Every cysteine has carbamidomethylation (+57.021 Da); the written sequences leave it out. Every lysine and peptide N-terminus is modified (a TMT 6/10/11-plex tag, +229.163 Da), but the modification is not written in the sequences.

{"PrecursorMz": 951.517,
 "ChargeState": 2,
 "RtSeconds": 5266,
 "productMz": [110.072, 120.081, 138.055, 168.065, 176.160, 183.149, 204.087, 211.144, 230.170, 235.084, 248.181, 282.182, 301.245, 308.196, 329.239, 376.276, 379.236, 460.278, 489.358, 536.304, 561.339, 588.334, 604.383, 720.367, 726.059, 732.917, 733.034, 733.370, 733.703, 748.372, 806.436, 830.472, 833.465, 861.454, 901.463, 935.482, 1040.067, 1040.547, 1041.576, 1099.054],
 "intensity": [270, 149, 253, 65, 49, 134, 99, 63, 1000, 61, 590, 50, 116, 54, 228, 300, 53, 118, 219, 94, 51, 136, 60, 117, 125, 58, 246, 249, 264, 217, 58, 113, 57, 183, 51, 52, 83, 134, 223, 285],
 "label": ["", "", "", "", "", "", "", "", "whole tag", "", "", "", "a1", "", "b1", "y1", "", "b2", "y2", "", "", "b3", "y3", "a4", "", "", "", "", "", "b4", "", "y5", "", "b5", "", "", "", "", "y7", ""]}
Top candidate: VMQCLPNPEDLK - almost certain, 99%
Modifications: only the fixed ones
Share of listed intensity explained: 45%
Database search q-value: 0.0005
Protein: Sushi domain-containing protein (A0ABI7W889)
Protein positions: 160-171
Precursor neutral mass: 1901.019 Da
Residues whose order the peaks leave open: P6-N7, P8-E9

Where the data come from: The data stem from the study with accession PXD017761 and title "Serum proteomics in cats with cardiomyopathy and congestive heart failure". The sample under study is from Felis catus. Proteolysis was carried out with trypsin. MS used: Q Exactive.